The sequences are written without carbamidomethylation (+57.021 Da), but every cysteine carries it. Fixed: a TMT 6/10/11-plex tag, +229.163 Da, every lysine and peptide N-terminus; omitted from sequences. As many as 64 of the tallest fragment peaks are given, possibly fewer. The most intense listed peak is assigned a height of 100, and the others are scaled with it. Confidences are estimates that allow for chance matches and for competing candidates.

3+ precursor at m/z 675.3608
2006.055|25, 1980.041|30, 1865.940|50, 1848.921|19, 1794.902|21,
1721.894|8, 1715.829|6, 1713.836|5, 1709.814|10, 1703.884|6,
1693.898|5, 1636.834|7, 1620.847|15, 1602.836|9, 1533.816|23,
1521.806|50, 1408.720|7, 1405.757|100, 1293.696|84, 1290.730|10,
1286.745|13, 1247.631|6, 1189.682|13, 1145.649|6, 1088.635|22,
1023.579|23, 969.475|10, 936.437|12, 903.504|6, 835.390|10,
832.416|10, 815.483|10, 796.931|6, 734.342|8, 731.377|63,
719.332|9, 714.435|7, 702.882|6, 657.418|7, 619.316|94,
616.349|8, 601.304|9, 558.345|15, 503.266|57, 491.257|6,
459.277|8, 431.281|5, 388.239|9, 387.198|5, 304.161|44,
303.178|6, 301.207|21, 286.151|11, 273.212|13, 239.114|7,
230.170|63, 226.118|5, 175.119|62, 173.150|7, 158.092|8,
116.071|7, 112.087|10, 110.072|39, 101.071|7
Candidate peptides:
1) ASDLDKTTDQSTQR [secure]
Mods: only the fixed ones | Monoisotopic mass: 2023.0588 Da | Precursor mass error: +0.9 ppm | Cleavages seen: 13 of 13 | Observed mass: 2023.061 Da | Residues the ladder does not order: none
Explained peaks: Imm-Q (101.071), Imm-R-NH3 (112.087), y_1-NH3 (158.092), y_1 (175.119), intact tag (230.170), a_1 (273.212), y_2-NH3 (286.151), b_1 (301.207), y_2 (303.178), y_3-NH3 (387.198), b_2 (388.239), y_4 (491.257), b_3 (503.266), y_5-H2O (601.304), b_4 (616.349), y_5 (619.316), b_5 (731.377), y_6 (734.342), y_7 (835.390), y_8 (936.437), b_6 (1088.635), b_7 (1189.682), b_8 (1290.730), y_9 (1293.696), b_9 (1405.757), y_10 (1408.720), y_11 (1521.806), b_10 (1533.816), b_11-H2O (1602.836), b_11 (1620.847), y_12 (1636.834), a_12 (1693.898), b_12-H2O (1703.884), b_12 (1721.894)

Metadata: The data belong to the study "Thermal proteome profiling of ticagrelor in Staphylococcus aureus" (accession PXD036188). The material is from Staphylococcus aureus. The sample: tmt mix: ticagrelor doses and temperatures (2D thermal proteome profiling). The peptides result from digestion with trypsin. Mass spectrometer used: Q Exactive.